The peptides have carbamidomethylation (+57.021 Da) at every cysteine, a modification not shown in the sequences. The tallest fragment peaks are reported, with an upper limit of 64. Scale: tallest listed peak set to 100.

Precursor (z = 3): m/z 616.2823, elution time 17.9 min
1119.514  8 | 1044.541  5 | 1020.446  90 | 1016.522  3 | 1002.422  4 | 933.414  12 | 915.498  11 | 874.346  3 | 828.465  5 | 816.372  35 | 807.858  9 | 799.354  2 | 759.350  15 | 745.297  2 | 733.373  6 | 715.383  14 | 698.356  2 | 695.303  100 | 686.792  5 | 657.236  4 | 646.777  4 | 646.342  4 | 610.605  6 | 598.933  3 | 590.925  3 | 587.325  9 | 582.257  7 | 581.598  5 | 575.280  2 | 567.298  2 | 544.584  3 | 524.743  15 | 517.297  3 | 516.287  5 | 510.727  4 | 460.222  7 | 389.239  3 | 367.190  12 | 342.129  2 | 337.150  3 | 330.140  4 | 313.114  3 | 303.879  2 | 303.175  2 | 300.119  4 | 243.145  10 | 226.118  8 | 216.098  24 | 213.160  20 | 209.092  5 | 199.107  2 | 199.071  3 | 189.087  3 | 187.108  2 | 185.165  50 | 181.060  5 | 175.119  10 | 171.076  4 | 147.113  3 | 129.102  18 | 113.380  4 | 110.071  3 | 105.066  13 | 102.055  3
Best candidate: SQNKPEDEADEW(ox)ARR (prob. 0.70)
Neutral mass: 1845.825 Da
Fragment annotation:
imm. E: 102.055
y1: 175.119
b2-NH3: 199.071
b2: 216.098
int. NK: 243.145
b3-NH3: 313.114
b3: 330.140
int. PED: 342.129
y5^2+: 367.190
y7^2+: 460.222
y8^2+: 524.743
y13^3+: 544.584
y9^2+: 582.257
prec-NH3^3+: 610.605
y10^2+: 646.777
int. PEDEAD: 657.236
y11-NH3^2+: 686.792
y11^2+: 695.303
y5: 733.373
y12^2+: 759.350
b7: 799.354
y13-NH3^2+: 807.858
y13^2+: 816.372

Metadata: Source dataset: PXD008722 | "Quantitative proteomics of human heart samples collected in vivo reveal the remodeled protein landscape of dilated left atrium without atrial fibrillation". Sample origin: Homo sapiens. Recorded for this sample: material: right atrium biopsy; clinical group: mitral valve regurgitation; fraction: 5. The protease here was trypsin. MS instrument: Q Exactive | fragmentation: HCD.